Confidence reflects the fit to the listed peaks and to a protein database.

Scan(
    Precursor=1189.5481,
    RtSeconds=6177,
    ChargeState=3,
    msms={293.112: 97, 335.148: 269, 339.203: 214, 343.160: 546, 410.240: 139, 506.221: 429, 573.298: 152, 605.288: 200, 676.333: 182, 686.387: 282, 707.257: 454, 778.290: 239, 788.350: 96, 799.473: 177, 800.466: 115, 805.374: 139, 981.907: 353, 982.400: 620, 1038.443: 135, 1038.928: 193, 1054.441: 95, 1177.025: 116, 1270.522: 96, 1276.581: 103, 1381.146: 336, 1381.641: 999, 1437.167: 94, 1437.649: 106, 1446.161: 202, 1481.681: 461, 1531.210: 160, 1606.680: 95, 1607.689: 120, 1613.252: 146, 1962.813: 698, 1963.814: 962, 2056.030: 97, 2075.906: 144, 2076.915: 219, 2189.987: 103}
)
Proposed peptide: NVEYVAEPIQ(deam)AYIIPSGDAHQSEYIAPC(cam)DC(cam)R, probability 70%
Identified fragments: 335.148 y2, 707.257 y5, 778.290 y6, 1054.441 y8, 1270.522 y10, 1606.680 y13, 1962.813 y17, 981.907 y17++, 2075.906 y18, 1038.443 y18++, 1276.581 y22++, 1381.641 y24++, 1446.161 y25++, 1481.681 y26++, 1531.210 y27++, 343.160 b3, 506.221 b4, 605.288 b5, 676.333 b6, 805.374 b7, 1437.167 y25-H2O++, 1437.649 y25-NH3++, 788.350 b7-NH3, 293.112 int EY, 982.400 y17++ 13C, 1607.689 y13 13C, 1963.814 y17 13C, 2076.915 y18 13C

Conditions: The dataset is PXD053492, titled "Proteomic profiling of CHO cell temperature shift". The analysed material came from Cricetulus griseus. Recorded for this sample: strain: CHO-K1 (monoclonal antibody producing); material: cells; medium: SFM-II; treatment: temperature shift to 31 °C. Proteins were digested with trypsin. The measurements used Orbitrap Eclipse as the mass spectrometer and HCD for fragmentation.